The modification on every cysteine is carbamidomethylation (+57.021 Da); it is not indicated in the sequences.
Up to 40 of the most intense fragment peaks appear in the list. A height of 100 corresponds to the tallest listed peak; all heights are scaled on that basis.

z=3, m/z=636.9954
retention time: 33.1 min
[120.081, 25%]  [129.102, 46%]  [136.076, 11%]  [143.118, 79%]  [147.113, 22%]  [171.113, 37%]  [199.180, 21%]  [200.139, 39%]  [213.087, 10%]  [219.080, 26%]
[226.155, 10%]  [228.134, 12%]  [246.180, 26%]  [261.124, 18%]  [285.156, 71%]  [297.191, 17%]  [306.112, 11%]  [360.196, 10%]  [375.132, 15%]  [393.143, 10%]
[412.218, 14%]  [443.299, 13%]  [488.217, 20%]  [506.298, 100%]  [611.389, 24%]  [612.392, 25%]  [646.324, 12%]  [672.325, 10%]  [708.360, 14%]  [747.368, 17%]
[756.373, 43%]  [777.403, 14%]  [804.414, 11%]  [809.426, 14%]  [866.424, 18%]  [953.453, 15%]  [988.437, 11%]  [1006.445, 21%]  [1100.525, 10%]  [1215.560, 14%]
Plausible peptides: {"AVNLPAKDFSGTSDPYVK": "99%"}
Chemical formula: C86H133N21O28; Calculated mass: 1907.9629 Da; Error: +0.8 ppm; Backbone bonds with an ion: 12 of 17; Stretches of unproven order: A1-V2, P5-A6, G11-T12, S13-D14, P15-Y16
Peak labels:
[120.081, 25%](F immonium)  [129.102, 46%](y1-H2O)  [136.076, 11%](Y immonium)  [143.118, 79%](a2)  [147.113, 22%](y1)  [171.113, 37%](b2)  [199.180, 21%](n/a)  [200.139, 39%](internal AK)  [213.087, 10%](internal DP)  [219.080, 26%](n/a)
[226.155, 10%](n/a)  [228.134, 12%](internal NL)  [246.180, 26%](y2)  [261.124, 18%](internal PY)  [285.156, 71%](b3)  [297.191, 17%](internal PAK)  [306.112, 11%](n/a)  [360.196, 10%](n/a)  [375.132, 15%](n/a)  [393.143, 10%](n/a)
[412.218, 14%](internal PAKD)  [443.299, 13%](n/a)  [488.217, 20%](n/a)  [506.298, 100%](y4)  [611.389, 24%](n/a)  [612.392, 25%](n/a)  [646.324, 12%](n/a)  [672.325, 10%](y12 2+)  [708.360, 14%](y6)  [747.368, 17%](y14-H2O 2+)
[756.373, 43%](y14 2+)  [777.403, 14%](n/a)  [804.414, 11%](n/a)  [809.426, 14%](n/a)  [866.424, 18%](y8)  [953.453, 15%](y9)  [988.437, 11%](n/a)  [1006.445, 21%](n/a)  [1100.525, 10%](y10)  [1215.560, 14%](y11)

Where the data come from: The sample: run type: standard. The spectra were recorded with HCD fragmentation. Material: synthetic peptides.